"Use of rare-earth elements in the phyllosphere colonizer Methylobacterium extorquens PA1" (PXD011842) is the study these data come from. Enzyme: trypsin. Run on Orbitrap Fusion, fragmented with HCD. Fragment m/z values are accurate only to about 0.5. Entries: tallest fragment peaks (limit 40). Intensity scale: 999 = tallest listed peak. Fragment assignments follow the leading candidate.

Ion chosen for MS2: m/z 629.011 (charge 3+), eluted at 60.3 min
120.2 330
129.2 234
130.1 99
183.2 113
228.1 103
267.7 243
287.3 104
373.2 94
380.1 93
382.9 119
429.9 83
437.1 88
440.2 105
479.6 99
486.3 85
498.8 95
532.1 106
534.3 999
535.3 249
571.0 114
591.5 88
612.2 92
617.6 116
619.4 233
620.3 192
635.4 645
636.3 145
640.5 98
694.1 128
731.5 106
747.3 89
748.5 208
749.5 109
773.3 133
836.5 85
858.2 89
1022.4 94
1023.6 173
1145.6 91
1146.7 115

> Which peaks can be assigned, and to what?
y4 = 534.3, y4^2+ = 267.7, y5 = 635.4, y6 = 748.5, y10 = 1145.6, y12^2+ = 694.1, y16^3+ = 591.5, b2 = 228.1, b10 = 1023.6, y6-NH3 = 731.5, y4 iso1 = 535.3, y5 iso1 = 636.3, y6 iso1 = 749.5

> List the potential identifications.
LNDGVKLPDANITPVYR - 0.99